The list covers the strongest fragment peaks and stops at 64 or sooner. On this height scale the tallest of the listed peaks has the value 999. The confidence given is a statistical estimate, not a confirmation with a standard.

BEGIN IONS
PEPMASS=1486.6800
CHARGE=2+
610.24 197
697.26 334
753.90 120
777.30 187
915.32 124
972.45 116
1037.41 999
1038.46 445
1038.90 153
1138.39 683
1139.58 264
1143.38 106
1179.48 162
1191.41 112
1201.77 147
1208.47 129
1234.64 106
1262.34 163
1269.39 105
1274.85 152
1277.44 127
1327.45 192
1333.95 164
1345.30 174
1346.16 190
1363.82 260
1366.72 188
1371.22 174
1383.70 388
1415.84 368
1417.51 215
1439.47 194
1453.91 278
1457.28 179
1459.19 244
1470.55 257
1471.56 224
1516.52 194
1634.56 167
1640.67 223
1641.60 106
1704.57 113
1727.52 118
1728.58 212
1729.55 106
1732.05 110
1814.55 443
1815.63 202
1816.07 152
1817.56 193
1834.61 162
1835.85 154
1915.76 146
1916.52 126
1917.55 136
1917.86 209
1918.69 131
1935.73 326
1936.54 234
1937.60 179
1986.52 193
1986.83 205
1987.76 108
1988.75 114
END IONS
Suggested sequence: NMATGGIAAGAAATSSGLSGGMTPGWSSFDGGK
P(correct): 90%
Mods: none
Elemental formula: C124H194N36O45S2
Backbone bonds with an ion: 12 of 32
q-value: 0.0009
Protein match: Transcription elongation factor SPT5 (SPT5, P27692)
Location: 883-915
Taxon: Saccharomyces cerevisiae
Residues whose order the peaks leave open: N1-A11, G17-L18, P24-W26, S28-K33
Explained peaks: 610.24 y6, 697.26 y7, 1037.41 y10, 1138.39 y11, 1269.39 y12, 1383.70 y14, 1470.55 y15, 1640.67 y17, 1814.55 y19, 1915.76 y20, 1986.83 y21, 915.32 b11, 1935.73 b23, 1917.86 b23-H2O, 1038.46 y10 M+1, 1139.58 y11 M+1, 1471.56 y15 M+1, 1641.60 y17 M+1, 1815.63 y19 M+1, 1918.69 b23-H2O M+1, 1936.54 b23 M+1, 1987.76 y21 M+1

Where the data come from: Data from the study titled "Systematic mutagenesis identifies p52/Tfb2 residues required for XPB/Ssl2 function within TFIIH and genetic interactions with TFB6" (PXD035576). Organism: Saccharomyces cerevisiae. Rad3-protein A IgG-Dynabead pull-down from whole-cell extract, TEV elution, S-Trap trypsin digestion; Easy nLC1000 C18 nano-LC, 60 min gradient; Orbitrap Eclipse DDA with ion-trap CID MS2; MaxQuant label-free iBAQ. Experimental condition: material: Rad3-protein A immunoprecipitate (TFIIH) from whole-cell extract; medium: CSM minus leucine; extract: IgG pull-down, TEV elution, trypsin digest. Cleavage enzyme: trypsin. Instrument: Orbitrap Eclipse. Low-resolution MS/MS; allow 0.5 m/z on fragment masses.